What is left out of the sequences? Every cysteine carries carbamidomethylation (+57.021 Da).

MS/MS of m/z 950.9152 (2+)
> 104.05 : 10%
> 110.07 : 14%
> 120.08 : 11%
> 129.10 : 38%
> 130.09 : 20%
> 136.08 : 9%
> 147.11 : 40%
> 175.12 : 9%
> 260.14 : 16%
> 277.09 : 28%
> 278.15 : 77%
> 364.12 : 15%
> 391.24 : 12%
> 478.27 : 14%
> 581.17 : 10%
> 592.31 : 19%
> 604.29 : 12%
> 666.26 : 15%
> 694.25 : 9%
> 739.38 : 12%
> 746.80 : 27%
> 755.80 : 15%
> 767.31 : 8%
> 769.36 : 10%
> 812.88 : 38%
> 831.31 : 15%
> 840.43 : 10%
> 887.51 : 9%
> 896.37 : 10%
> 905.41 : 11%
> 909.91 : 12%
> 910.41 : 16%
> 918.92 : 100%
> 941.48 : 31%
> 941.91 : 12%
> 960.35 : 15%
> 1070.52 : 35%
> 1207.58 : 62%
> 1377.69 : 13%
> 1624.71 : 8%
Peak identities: 147.11: y1, 278.15: y2, 391.24: y3, 478.27: y4, 592.31: y5, 739.38: y6, 840.43: y7, 941.48: y8, 1070.52: y9, 1207.58: y10, 604.29: y10++, 1377.69: y12, 769.36: y13++, 812.88: y14++, 277.09: b2, 364.12: b3, 581.17: b5, 694.25: b6, 831.31: b7, 960.35: b8, 755.80: b13++, 129.10: y1-H2O, 130.09: y1-NH3, 260.14: y2-H2O, 767.31: b7-CH4SO, 746.80: b13-H2O++, 666.26: a6, 918.92: precursor-CH4SO++, 941.91: precursor-H2O++, 104.05: imm. M, 110.07: imm. H, 120.08: imm. F
Peptide call: M[Oxidation]ESCGIHETTFNSIMK
Reliability: near certain, 99%
Mass error: -0.3 ppm | Explained intensity: 90% | Bonds covered: 14 of 15 | Measured neutral mass: 1899.816 Da | Residues the ladder does not order: M1-E2

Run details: Source species: Homo sapiens. The sample: material: kidney tissue; method: LC-MS/MS, Q Exactive HF. Acquired with HCD fragmentation.